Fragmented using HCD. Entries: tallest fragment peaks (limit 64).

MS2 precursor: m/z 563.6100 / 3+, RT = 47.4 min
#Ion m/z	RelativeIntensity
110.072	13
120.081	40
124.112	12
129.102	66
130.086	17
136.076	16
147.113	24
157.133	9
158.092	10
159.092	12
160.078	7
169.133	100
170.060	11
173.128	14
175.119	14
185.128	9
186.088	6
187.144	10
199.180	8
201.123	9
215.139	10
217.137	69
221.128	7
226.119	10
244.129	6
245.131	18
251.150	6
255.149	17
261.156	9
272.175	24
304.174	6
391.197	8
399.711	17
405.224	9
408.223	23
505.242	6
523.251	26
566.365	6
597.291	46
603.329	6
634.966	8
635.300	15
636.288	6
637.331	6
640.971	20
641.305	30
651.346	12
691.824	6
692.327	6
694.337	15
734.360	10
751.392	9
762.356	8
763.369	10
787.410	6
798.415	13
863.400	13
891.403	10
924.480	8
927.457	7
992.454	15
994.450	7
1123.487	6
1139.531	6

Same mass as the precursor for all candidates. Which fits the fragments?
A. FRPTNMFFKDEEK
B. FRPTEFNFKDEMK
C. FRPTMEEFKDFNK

C, that is, FRPTMEEFKDFNK.

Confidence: 0.99
What each peak is: 120.081 imm F, 129.102 y1-H2O+, 130.086 y1-NH3+, 147.113 y1+, 244.129 y2-NH3+, 261.156 y2+, 304.174 b2+, 391.197 y3-NH3+, 399.711 y6++, 408.223 y3+, 505.242 y4-H2O+, 523.251 y4+, 636.288 y10-NH3++, 641.305 b10++, 651.346 y5+, 734.360 a6+, 762.356 b6+, 798.415 y6+, 891.403 b7+, 927.457 y7+